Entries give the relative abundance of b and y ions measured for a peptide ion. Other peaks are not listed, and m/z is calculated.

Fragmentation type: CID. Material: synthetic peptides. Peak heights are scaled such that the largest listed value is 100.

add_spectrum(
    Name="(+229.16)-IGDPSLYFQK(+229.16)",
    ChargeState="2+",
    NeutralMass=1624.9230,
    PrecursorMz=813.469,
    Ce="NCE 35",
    peak_list=[(343.254, 4, "b1"), (376.276, 4, "y1"), (400.276, 3, "b2"), (504.334, 4, "y2"), (515.303, 100, "b3"), (651.403, 6, "y3"), (699.387, 2, "b5"), (927.550, 2, "y5"), (975.535, 2, "b7"), (1111.635, 96, "y7"), (1122.603, 2, "b8"), (1226.662, 1, "y8"), (1250.662, 2, "b9"), (1283.683, 6, "y9")]
)

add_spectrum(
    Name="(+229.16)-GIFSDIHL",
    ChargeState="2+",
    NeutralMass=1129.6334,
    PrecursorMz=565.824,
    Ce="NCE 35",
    peak_list=[(269.161, 22, "y2"), (382.245, 37, "y3"), (400.276, 2, "b2"), (500.277, 98, "b7(2+)"), (547.344, 4, "b3"), (634.376, 1, "b4"), (731.372, 2, "y6"), (749.403, 100, "b5"), (862.487, 78, "b6")]
)

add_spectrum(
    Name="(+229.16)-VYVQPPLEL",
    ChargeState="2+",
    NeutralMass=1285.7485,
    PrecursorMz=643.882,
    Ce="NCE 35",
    peak_list=[(261.145, 2, "y2"), (471.281, 1, "y4"), (568.334, 70, "y5"), (591.370, 9, "b3"), (696.393, 5, "y6"), (719.429, 100, "b4"), (816.482, 2, "b5"), (1026.619, 8, "b7")]
)

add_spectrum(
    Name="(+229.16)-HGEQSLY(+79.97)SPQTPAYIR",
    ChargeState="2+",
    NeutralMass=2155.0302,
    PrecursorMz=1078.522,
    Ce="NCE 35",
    peak_list=[(367.229, 14, "b1"), (424.251, 7, "b2"), (451.266, 8, "y3"), (473.261, 5, "y8(2+)"), (516.777, 1, "y9(2+)"), (522.303, 5, "y4"), (553.293, 43, "b3"), (606.268, 2, "b8(2+)"), (619.356, 93, "y5"), (654.795, 2, "b9(2+)"), (681.352, 35, "b4"), (720.404, 58, "y6"), (738.350, 6, "y12(2+)"), (768.384, 16, "b5"), (769.348, 8, "b11(2+)"), (802.379, 6, "y13(2+)"), (817.874, 2, "b12(2+)"), (848.462, 10, "y7"), (853.393, 10, "b13(2+)"), (866.901, 6, "y14(2+)"), (881.468, 37, "b6"), (895.411, 8, "y15(2+)"), (934.924, 9, "b14(2+)"), (945.515, 100, "y8"), (991.467, 16, "b15(2+)"), (1032.547, 61, "y9"), (1124.498, 30, "b7"), (1211.530, 27, "b8"), (1275.577, 31, "y10"), (1308.582, 4, "b9"), (1388.661, 19, "y11"), (1436.641, 43, "b10"), (1475.693, 38, "y12"), (1537.689, 12, "b11"), (1603.752, 2, "y13"), (1634.741, 3, "b12"), (1705.778, 9, "b13"), (1732.794, 4, "y14"), (1789.816, 23, "y15"), (1868.842, 5, "b14"), (1981.926, 17, "b15")]
)

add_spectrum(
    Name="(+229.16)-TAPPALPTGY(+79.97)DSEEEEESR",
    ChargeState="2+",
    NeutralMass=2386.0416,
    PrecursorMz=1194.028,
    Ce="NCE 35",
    peak_list=[(331.218, 2, "b1"), (391.194, 3, "y3"), (402.255, 57, "b2"), (499.308, 5, "b3"), (520.236, 11, "y4"), (596.361, 1, "b4"), (649.279, 18, "y5"), (667.398, 42, "b5"), (778.321, 18, "y6"), (780.482, 74, "b6"), (804.291, 3, "y13(2+)"), (860.833, 2, "y14(2+)"), (877.534, 3, "b7"), (896.351, 1, "y15(2+)"), (907.364, 5, "y7"), (944.878, 12, "y16(2+)"), (978.582, 9, "b8"), (993.404, 82, "y17(2+)"), (994.396, 100, "y8"), (1028.923, 4, "y18(2+)"), (1035.604, 3, "b9"), (1109.423, 13, "y9"), (1278.633, 5, "b10"), (1352.453, 2, "y10"), (1393.660, 39, "b11"), (1409.474, 11, "y11"), (1480.692, 1, "b12"), (1510.522, 16, "y12"), (1607.574, 96, "y13"), (1609.735, 10, "b13"), (1720.659, 24, "y14"), (1738.777, 6, "b14"), (1791.696, 27, "y15"), (1867.820, 6, "b15"), (1888.748, 30, "y16"), (1985.801, 75, "y17"), (1996.863, 4, "b16")]
)

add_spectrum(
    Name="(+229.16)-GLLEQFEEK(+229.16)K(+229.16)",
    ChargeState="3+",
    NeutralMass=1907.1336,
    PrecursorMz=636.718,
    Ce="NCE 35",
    peak_list=[(287.192, 20, "b1"), (367.270, 85, "y2(2+)"), (376.276, 45, "y1"), (400.276, 45, "b2"), (431.792, 100, "y3(2+)"), (496.313, 35, "y4(2+)"), (513.360, 45, "b3"), (569.847, 45, "y5(2+)"), (642.402, 40, "b4"), (698.398, 45, "y7(2+)"), (733.534, 15, "y2"), (754.940, 80, "y8(2+)"), (766.940, 75, "b9(2+)"), (770.461, 40, "b5"), (811.482, 30, "y9(2+)"), (862.576, 15, "y3"), (917.529, 15, "b6"), (991.619, 10, "y4"), (1046.572, 35, "b7"), (1138.687, 5, "y5"), (1175.615, 25, "b8")]
)

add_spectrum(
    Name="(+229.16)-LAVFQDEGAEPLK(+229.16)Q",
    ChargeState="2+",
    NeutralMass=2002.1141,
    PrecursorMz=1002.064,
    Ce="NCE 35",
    peak_list=[(343.254, 11, "b1"), (414.291, 19, "b2"), (486.290, 2, "y7(2+)"), (504.334, 9, "y2"), (513.360, 24, "b3"), (617.418, 2, "y3"), (660.428, 15, "b4"), (714.471, 60, "y4"), (788.487, 13, "b5"), (830.941, 2, "y13(2+)"), (843.514, 14, "y5"), (903.514, 47, "b6"), (914.551, 15, "y6"), (929.030, 100, "b13(2+)"), (971.572, 26, "y7"), (1032.556, 19, "b7"), (1089.578, 9, "b8"), (1100.615, 33, "y8"), (1160.615, 17, "b9"), (1215.642, 16, "y9"), (1289.657, 45, "b10"), (1343.700, 10, "y10"), (1386.710, 1, "b11"), (1490.769, 21, "y11"), (1499.794, 6, "b12"), (1589.837, 7, "y12"), (1660.874, 9, "y13")]
)

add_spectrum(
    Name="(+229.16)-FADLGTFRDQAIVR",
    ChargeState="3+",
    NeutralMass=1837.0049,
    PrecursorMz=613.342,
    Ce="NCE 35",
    peak_list=[(377.239, 2, "b1"), (387.271, 1, "y3"), (448.276, 1, "b2"), (458.309, 1, "y4"), (502.785, 2, "y8(2+)"), (563.303, 53, "b3"), (569.316, 6, "b8(2+)"), (581.820, 6, "y10(2+)"), (586.367, 10, "y5"), (626.830, 8, "b9(2+)"), (638.362, 100, "y11(2+)"), (676.387, 2, "b4"), (690.859, 4, "b10(2+)"), (695.875, 1, "y12(2+)"), (701.394, 4, "y6"), (726.378, 10, "b11(2+)"), (731.394, 4, "y13(2+)"), (733.408, 2, "b5"), (782.920, 17, "b12(2+)"), (832.454, 17, "b13(2+)"), (834.456, 3, "b6")]
)

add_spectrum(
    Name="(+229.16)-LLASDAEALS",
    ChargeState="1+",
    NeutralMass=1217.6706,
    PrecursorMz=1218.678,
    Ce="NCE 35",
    peak_list=[(343.254, 5, "b1"), (456.338, 27, "b2"), (527.375, 23, "b3"), (605.278, 9, "y6"), (614.407, 14, "b4"), (729.434, 100, "b5"), (800.472, 27, "b6"), (929.514, 73, "b7"), (1000.551, 100, "b8"), (1113.635, 36, "b9")]
)

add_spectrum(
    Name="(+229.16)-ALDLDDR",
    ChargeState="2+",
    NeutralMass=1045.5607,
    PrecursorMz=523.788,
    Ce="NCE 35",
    peak_list=[(175.119, 21, "y1"), (290.146, 86, "y2"), (301.207, 4, "b1"), (414.291, 5, "b2"), (518.257, 5, "y4"), (529.318, 22, "b3"), (633.284, 1, "y5"), (642.402, 3, "b4"), (746.368, 2, "y6"), (757.429, 100, "b5"), (872.456, 17, "b6")]
)

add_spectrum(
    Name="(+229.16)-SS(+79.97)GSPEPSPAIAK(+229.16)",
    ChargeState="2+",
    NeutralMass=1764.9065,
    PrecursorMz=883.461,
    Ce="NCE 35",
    peak_list=[(317.202, 4, "b1"), (376.276, 16, "y1"), (447.313, 17, "y2"), (484.201, 11, "b2"), (541.222, 2, "b3"), (560.397, 11, "y3"), (569.837, 2, "y9(2+)"), (628.254, 25, "b4"), (631.434, 3, "y4"), (725.307, 7, "b5"), (728.487, 35, "y5"), (815.519, 5, "y6"), (854.349, 41, "b6"), (912.572, 79, "y7"), (1038.434, 2, "b8"), (1041.614, 7, "y8"), (1138.667, 100, "y9"), (1206.524, 3, "b10"), (1225.699, 6, "y10"), (1282.720, 33, "y11"), (1319.608, 7, "b11"), (1390.645, 9, "b12")]
)

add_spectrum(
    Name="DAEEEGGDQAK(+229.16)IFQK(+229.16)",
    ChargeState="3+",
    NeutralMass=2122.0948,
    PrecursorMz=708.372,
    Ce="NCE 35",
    peak_list=[(316.114, 6, "b3"), (326.205, 3, "y3(2+)"), (376.276, 35, "y1"), (445.157, 6, "b4"), (504.334, 55, "y2"), (561.376, 40, "y5(2+)"), (574.199, 12, "b5"), (596.895, 16, "y6(2+)"), (631.221, 8, "b6"), (651.403, 96, "y3"), (660.924, 13, "y7(2+)"), (680.315, 100, "b11(2+)"), (688.242, 7, "b7"), (718.437, 18, "y8(2+)"), (736.857, 100, "b12(2+)"), (746.948, 19, "y9(2+)"), (764.487, 39, "y4"), (775.459, 80, "y10(2+)"), (803.269, 8, "b8"), (810.391, 64, "b13(2+)"), (839.980, 41, "y11(2+)"), (874.420, 32, "b14(2+)"), (904.501, 26, "y12(2+)"), (931.328, 5, "b9"), (969.023, 8, "y13(2+)"), (1002.365, 10, "b10"), (1004.541, 2, "y14(2+)"), (1359.623, 1, "b11")]
)

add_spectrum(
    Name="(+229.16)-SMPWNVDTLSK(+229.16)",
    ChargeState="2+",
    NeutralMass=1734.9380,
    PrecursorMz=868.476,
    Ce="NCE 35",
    peak_list=[(317.202, 23, "b1"), (376.276, 12, "y1"), (448.243, 49, "b2"), (463.308, 24, "y2"), (545.295, 2, "b3"), (576.392, 11, "y3"), (644.859, 4, "y9(2+)"), (677.440, 86, "y4"), (710.379, 6, "y10(2+)"), (731.375, 11, "b4"), (792.466, 37, "y5"), (845.418, 22, "b5"), (891.535, 14, "y6"), (944.486, 19, "b6"), (1005.578, 17, "y7"), (1059.513, 65, "b7"), (1160.561, 8, "b8"), (1191.657, 8, "y8"), (1273.645, 11, "b9"), (1288.710, 100, "y9"), (1360.677, 7, "b10"), (1419.750, 12, "y10")]
)